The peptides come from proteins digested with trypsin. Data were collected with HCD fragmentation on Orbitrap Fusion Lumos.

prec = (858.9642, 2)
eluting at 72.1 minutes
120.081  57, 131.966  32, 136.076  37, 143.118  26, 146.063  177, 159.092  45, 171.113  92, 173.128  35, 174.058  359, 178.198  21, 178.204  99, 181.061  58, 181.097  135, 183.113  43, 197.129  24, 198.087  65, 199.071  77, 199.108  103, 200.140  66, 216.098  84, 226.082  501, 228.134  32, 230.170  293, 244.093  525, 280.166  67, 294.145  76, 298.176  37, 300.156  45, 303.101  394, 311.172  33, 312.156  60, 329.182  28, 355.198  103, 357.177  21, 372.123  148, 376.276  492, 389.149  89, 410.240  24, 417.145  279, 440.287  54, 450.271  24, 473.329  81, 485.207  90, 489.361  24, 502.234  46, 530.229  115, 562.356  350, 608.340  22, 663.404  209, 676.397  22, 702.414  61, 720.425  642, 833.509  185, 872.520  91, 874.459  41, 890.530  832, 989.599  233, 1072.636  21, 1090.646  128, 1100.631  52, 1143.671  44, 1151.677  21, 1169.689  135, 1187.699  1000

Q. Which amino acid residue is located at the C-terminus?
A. Lysine, i.e. K.

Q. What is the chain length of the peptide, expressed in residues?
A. The peptide has 13 residues.

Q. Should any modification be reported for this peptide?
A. Yes, modified as follows: acetylation on the N-terminus and a TMT 6/10/11-plex tag on K13.

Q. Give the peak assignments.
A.
  143.118 GL-CO internal
  146.063 a1+
  159.092 immonium W
  171.113 GL internal
  174.058 b1+
  181.097 PT-H2O internal
  199.108 PT internal
  200.140 NI-CO internal
  216.098 EN-CO internal
  226.082 EN-H2O internal
  228.134 NI internal
  230.170 cleaved tag
  244.093 EN internal
  280.166 PTV-H2O internal
  298.176 PTV internal
  303.101 b2+
  329.182 GLGT internal
  355.198 PTVG internal
  357.177 ENI internal
  376.276 y1+
  389.149 a3+
  417.145 b3+
  502.234 a4+
  530.229 b4+
  562.356 y2+
  663.404 y3+
  702.414 y4-H2O+
  720.425 y4+
  833.509 y5+
  872.520 y6-H2O+
  890.530 y6+
  989.599 y7+
  1072.636 y8-H2O+
  1090.646 y8+
  1169.689 y9-H2O+
  1187.699 y9+

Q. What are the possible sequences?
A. [Acetyl]-MENIPTVGLGTWK[TMT6plex]
Match probability: 99%

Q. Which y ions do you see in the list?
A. y1, y2, y3, y4, y5, y6, y7, y8 and y9.